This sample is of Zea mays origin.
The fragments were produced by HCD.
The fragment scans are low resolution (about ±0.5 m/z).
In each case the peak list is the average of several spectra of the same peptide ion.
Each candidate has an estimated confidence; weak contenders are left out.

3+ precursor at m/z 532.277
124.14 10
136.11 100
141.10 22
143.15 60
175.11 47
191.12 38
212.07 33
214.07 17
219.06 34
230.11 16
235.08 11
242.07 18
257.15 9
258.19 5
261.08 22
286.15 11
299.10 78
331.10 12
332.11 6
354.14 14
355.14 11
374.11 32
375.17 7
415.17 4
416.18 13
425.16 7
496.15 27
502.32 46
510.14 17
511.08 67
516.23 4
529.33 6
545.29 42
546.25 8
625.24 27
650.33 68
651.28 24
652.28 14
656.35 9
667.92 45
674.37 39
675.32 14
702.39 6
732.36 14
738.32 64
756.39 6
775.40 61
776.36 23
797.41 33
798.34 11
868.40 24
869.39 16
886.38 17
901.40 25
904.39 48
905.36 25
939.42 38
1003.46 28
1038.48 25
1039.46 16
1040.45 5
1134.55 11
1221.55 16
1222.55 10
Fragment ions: 775.40 (y6); 904.39 (y7); 175.11 (y1); 502.32 (y8++); 667.92 (y11++); 545.29 (y4); 674.37 (y5); 374.11 (b3); 1003.46 (y8); 905.36 (y7 13C); 776.36 (y6 13C); 261.08 (b2); 886.38 (y7-H2O); 1221.55 (y10); 675.32 (y5 13C); 286.15 (y2-NH3); 1134.55 (y9); 1222.55 (y10 13C); 656.35 (y5-H2O); 546.25 (y4 13C); 375.17 (b3 13C); 415.17 (y3-NH3)
Candidates, best first:
1. M(ox)LISMVETELEKR	confident
Elemental formula: C67H119N17O23S2; Backbone bonds with an ion: 9 of 12